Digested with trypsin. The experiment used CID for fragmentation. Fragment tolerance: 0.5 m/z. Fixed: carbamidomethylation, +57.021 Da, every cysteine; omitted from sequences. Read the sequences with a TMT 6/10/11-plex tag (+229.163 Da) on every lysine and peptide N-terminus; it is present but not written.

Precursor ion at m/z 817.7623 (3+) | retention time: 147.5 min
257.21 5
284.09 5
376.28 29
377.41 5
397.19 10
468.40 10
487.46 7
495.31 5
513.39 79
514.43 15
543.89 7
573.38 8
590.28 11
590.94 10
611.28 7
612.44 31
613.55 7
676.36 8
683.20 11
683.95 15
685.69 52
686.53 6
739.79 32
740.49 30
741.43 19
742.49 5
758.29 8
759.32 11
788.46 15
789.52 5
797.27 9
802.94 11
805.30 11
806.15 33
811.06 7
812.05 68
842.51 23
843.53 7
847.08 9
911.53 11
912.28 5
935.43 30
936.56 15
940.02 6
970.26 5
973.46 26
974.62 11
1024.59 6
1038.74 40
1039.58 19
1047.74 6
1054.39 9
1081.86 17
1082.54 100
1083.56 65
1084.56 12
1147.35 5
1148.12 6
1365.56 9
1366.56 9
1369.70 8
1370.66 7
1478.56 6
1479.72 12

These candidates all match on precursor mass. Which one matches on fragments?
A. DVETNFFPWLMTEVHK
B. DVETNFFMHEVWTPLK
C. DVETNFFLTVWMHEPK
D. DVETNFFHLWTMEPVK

It's A: DVETNFFPWLMTEVHK. Matched b and y ions by option: 21 for A, 14 for B, 12 for C and 11 for D.

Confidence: high
Interpreted peaks: 257.21 y2^2+; 376.28 y1; 377.41 y1 isotope; 468.40 b6^2+; 487.46 y6^2+; 495.31 y2-18; 513.39 y2; 514.43 y2 isotope; 543.89 y7^2+; 573.38 b3; 590.28 b8^2+; 612.44 y3; 613.55 y3 isotope; 676.36 y9-18^2+; 683.20 b9^2+; 685.69 y9^2+; 739.79 b10^2+; 741.43 y4; 742.49 y4 isotope; 759.32 y10^2+; 788.46 b5; 789.52 b5 isotope; 805.30 b11^2+; 812.05 p-18^3+; 842.51 y5; 843.53 y5 isotope; 847.08 b12-18^2+; 911.53 b13-18^2+; 935.43 b6; 936.56 b6 isotope; 940.02 y13^2+; 970.26 b14^2+; 973.46 y6; 974.62 y6 isotope; 1038.74 b15^2+; 1054.39 y15^2+; 1082.54 b7; 1083.56 b7 isotope; 1365.56 b9; 1366.56 b9 isotope; 1369.70 y9; 1370.66 y9 isotope